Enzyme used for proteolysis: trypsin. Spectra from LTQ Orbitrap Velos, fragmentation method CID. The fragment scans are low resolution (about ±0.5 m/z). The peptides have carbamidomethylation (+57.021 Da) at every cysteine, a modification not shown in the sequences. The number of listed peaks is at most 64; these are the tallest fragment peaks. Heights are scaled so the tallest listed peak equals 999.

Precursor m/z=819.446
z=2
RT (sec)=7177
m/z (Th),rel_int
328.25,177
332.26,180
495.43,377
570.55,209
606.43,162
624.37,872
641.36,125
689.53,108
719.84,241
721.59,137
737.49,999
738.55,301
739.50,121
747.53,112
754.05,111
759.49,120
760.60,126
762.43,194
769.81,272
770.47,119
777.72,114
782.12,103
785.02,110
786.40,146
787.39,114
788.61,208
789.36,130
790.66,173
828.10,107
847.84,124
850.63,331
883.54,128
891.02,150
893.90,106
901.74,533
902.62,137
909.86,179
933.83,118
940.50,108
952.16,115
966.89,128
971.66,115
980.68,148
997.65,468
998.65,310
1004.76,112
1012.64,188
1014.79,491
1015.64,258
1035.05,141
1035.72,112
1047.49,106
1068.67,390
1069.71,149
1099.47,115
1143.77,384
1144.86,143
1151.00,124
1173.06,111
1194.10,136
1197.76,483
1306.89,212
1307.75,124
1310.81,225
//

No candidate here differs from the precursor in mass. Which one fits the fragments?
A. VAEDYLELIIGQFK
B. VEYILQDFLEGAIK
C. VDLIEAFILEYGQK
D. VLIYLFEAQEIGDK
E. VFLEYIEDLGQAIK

C, namely VDLIEAFILEYGQK.

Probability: 99%
Fragment matches: 332.26 y3; 495.43 y4; 624.37 y5; 737.49 y6; 850.63 y7; 997.65 y8; 1068.67 y9; 1197.76 y10; 1310.81 y11; 328.25 b3; 570.55 b5; 641.36 b6; 788.61 b7; 901.74 b8; 1014.79 b9; 1143.77 b10; 1306.89 b11; 606.43 y5-18; 980.68 y8-17; 883.54 b8-18; 760.60 a7; 738.55 y6 isotope; 902.62 b8 isotope; 998.65 y8 isotope; 1015.64 b9 isotope; 1069.71 y9 isotope; 1144.86 b10 isotope; 1307.75 b11 isotope